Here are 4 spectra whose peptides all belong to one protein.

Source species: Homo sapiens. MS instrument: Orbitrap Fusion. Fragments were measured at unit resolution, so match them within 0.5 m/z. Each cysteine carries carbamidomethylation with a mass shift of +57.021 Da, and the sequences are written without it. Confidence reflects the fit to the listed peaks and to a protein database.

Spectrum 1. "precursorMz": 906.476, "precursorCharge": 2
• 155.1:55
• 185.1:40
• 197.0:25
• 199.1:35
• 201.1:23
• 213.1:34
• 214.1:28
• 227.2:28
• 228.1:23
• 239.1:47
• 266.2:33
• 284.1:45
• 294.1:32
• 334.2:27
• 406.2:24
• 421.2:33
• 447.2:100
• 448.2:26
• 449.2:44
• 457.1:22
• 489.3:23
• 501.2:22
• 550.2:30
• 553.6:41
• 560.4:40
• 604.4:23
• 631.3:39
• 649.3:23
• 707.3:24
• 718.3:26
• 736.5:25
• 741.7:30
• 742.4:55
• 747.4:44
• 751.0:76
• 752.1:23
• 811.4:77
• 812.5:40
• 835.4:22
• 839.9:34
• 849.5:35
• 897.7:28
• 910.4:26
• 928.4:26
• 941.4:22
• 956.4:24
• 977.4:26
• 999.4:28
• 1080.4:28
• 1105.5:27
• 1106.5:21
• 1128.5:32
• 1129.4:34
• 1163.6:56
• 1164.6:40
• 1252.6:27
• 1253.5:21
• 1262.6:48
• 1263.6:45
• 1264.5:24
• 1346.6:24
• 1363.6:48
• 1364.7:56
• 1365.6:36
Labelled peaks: {"155.1": "y(1)", "447.2": "y(3)", "560.4": "y(4)", "707.3": "y(5)", "835.4": "y(6)", "1163.6": "y(9)", "1262.6": "y(10)", "1363.6": "y(11)", "751.0": "y(12)²⁺", "213.1": "b(2)", "449.2": "b(4)", "550.2": "b(5)", "649.3": "b(6)", "977.4": "b(9)", "489.3": "b(9)²⁺", "1105.5": "b(10)", "1252.6": "b(11)", "1346.6": "y(11)-NH3", "294.1": "b(3)-H2O", "631.3": "b(6)-H2O", "718.3": "b(7)-H2O", "185.1": "a(2)", "284.1": "y(2) or a(3)", "897.7": "p-H2O²⁺", "448.2": "y(3)+i", "1106.5": "b(10)+i", "1164.6": "y(9)+i", "1253.5": "b(11)+i", "1263.6": "y(10)+i"}
Candidate peptides:
  DPVHTVSLQQFIYEK[Label:13C(6)15N(2)] (confidence 99%)

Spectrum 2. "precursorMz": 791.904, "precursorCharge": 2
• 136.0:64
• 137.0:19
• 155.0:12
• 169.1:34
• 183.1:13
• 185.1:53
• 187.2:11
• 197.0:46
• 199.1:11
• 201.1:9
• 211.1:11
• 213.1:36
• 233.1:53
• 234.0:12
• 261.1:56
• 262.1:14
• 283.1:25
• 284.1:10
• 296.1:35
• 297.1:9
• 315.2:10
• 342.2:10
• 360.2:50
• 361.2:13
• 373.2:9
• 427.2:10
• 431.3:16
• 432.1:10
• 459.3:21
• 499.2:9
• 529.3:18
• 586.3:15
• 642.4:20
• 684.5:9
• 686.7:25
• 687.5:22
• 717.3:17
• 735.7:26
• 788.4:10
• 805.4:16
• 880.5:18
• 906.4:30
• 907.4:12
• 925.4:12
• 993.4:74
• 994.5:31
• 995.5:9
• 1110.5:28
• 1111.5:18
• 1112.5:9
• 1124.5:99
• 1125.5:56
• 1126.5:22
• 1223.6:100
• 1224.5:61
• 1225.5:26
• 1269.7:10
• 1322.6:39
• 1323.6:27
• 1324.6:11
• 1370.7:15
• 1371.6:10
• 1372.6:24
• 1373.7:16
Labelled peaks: {"185.1": "y(1)", "373.2": "y(3)", "529.3": "y(5)", "642.4": "y(6)", "805.4": "y(7)", "906.4": "y(8)", "993.4": "y(9)", "1124.5": "y(10)", "1223.6": "y(11)", "1322.6": "y(12)", "261.1": "b(2)", "360.2": "b(3)", "459.3": "b(4)", "788.4": "y(7)-NH3", "342.2": "b(3)-H2O", "233.1": "a(2)", "431.3": "a(4)", "1370.7": "a(13)", "361.2": "b(3)+i", "907.4": "y(8)+i", "994.5": "y(9)+i", "1125.5": "y(10)+i", "1224.5": "y(11)+i"}
Candidate peptides:
  YPVVMSTYLGVMGR[Label:13C(6)15N(4)] (confidence 99%)

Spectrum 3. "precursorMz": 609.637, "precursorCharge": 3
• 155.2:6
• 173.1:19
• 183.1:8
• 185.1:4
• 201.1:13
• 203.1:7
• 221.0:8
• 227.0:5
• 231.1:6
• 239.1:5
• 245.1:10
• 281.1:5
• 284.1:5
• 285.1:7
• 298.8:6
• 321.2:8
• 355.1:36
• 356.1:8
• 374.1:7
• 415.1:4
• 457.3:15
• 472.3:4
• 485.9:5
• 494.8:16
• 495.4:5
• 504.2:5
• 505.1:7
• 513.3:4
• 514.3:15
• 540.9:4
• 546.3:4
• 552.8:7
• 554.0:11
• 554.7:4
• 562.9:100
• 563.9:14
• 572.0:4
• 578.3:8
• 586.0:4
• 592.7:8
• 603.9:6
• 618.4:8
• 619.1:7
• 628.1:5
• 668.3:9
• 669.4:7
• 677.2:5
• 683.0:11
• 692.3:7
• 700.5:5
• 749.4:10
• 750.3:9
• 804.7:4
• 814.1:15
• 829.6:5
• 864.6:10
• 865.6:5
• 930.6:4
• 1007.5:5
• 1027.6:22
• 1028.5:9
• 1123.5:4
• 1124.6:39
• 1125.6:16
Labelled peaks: {"155.2": "y(1)", "321.2": "y(2)", "457.3": "y(3)", "700.5": "y(5)", "930.6": "y(7)", "1027.6": "y(8)", "514.3": "y(8)²⁺", "1124.6": "y(9)", "562.9": "y(9)²⁺", "749.4": "y(12)²⁺", "814.1": "y(13)²⁺", "864.6": "y(14)²⁺", "201.1": "b(2)", "554.0": "y(9)-H2O²⁺", "683.0": "y(11)-H2O²⁺", "183.1": "b(2)-H2O", "173.1": "a(2)", "1028.5": "y(8)+i", "1125.6": "y(9)+i"}
Candidate peptides:
  VTEDEEPPTEQDK[Label:13C(6)15N(2)]R[Label:13C(6)15N(4)]K[Label:13C(6)15N(2)] (confidence 99%)

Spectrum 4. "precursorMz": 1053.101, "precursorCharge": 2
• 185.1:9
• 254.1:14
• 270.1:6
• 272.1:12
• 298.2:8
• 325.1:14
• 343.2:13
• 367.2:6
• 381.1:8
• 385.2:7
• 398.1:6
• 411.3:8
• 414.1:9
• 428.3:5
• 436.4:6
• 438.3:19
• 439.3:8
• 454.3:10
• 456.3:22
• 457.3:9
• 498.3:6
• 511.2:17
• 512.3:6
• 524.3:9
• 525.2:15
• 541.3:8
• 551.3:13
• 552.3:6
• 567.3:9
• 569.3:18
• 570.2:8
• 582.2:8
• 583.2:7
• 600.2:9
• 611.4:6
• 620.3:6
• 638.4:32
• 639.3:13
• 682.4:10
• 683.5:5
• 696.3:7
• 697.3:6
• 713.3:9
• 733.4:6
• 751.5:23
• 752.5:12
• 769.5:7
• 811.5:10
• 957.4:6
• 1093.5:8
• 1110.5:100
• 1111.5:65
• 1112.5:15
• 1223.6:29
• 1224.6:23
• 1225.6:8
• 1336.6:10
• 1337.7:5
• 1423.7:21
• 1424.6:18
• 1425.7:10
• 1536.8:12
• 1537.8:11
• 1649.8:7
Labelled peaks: {"270.1": "y(2)", "398.1": "y(3)", "511.2": "y(4)", "697.3": "y(6)", "811.5": "y(7)", "1110.5": "y(10)", "1223.6": "y(11)", "1336.6": "y(12)", "1423.7": "y(13)", "1536.8": "y(14)", "1649.8": "y(15)", "272.1": "b(3)", "385.2": "b(4)", "456.3": "b(5)", "569.3": "b(6)", "682.4": "b(7)", "769.5": "b(8)", "381.1": "y(3)-NH3", "1093.5": "y(10)-NH3", "254.1": "b(3)-H2O", "367.2": "b(4)-H2O", "438.3": "b(5)-H2O", "551.3": "b(6)-H2O", "751.5": "b(8)-H2O", "428.3": "a(5)", "541.3": "a(6)", "439.3": "b(5)-H2O+i", "457.3": "b(5)+i", "512.3": "y(4)+i", "570.2": "b(6)+i", "683.5": "b(7)+i", "752.5": "b(8)-H2O+i", "1111.5": "y(10)+i", "1224.6": "y(11)+i", "1337.7": "y(12)+i", "1424.6": "y(13)+i", "1537.8": "y(14)+i"}
Candidate peptides:
  LSALALLSLLPSDNSVIQDK[Label:13C(6)15N(2)] (confidence 99%)

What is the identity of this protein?
Importin-11 (IPO11, Q9UI26).

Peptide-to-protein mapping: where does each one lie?
YPVVMSTYLGVMGR (784-797), LSALALLSLLPSDNSVIQDK (847-866), VTEDEEPPTEQDKRK (905-919), DPVHTVSLQQFIYEK (926-940).

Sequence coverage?
That is 64 of 975 residues, so 7%.